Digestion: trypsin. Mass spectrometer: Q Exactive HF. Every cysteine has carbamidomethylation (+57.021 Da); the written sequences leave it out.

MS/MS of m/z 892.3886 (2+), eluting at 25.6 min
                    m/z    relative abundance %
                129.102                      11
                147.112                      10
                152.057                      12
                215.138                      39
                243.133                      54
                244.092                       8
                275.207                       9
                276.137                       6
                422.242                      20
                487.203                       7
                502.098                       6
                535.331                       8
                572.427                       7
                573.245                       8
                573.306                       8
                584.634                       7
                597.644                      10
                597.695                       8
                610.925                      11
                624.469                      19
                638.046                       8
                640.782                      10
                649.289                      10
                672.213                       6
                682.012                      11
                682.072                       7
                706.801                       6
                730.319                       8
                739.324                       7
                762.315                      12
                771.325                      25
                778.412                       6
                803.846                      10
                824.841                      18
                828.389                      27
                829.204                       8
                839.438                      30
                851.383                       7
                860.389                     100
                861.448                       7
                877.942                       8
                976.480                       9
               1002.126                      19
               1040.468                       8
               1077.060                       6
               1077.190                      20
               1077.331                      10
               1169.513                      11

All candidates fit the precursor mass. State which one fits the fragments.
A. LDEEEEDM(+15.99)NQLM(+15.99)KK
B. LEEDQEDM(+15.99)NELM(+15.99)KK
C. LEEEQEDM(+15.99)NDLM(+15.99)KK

Answer: B
b and y ions that find a matching peak: 6 for A, 12 for B and 7 for C.

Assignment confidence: almost certain, 99%
Assigned peaks:
129.102,y1-H2O
147.112,y1
215.138,a2
243.133,b2
275.207,y2
422.242,y3
487.203,b4
535.331,y4
640.782,y10-NH3(2+)
649.289,y10(2+)
706.801,y11(2+)
739.324,y12-CH4SO(2+)
762.315,y12-H2O(2+)
771.325,y12(2+)
778.412,y6
860.389,precursor-CH4SO(2+)
861.448,y7-CH4SO
976.480,y8-CH4SO
1040.468,y8
1169.513,y9